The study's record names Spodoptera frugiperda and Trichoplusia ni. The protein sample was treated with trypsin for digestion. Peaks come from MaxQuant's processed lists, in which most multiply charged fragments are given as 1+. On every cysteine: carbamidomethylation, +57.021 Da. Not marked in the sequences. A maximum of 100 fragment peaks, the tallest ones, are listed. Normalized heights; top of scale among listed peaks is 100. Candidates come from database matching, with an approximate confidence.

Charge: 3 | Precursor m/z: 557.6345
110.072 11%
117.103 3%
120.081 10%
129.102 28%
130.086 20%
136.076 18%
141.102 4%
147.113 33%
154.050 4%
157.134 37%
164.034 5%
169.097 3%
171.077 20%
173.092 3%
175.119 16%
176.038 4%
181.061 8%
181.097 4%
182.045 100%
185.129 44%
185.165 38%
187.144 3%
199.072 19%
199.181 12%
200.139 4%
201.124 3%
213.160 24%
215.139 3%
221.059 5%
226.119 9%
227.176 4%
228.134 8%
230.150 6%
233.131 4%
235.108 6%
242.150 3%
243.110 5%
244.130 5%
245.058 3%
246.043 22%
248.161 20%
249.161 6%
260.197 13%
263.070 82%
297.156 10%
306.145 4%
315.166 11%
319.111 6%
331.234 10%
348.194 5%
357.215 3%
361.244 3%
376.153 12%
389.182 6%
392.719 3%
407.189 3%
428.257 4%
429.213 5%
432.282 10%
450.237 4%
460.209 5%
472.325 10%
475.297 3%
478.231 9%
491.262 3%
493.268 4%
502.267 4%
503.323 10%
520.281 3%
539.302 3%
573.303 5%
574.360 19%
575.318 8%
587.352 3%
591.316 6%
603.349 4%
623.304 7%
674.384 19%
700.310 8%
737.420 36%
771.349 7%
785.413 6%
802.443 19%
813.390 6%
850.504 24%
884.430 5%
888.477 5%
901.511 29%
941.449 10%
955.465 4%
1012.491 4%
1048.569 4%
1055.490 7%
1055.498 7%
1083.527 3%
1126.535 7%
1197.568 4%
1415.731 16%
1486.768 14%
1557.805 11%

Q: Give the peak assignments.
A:
y_1-H2O	129.10
y_1-NH3	130.09
y_1	147.11
a_2	157.13
b_2	185.13
y_2-H2O	230.15
y_2	248.16
b_7^2	348.19
y_3	361.24
y_5	603.35
b_9	955.47
y_12	1415.73
y_13	1486.77
y_14	1557.81

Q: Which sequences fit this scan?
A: LAAPARDEMIQNITK, probability 99%

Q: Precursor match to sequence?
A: The theoretical value, m/z 557.6347, yields a relative error of -0.3 ppm.

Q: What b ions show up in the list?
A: b2, b7 and b9.

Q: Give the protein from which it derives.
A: SFRICE_001244 (LOC118271247, A0A2H1V8B2, Spodoptera frugiperda), residues 188 to 202.

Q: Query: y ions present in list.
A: y1, y2, y3, y5, y12, y13 and y14.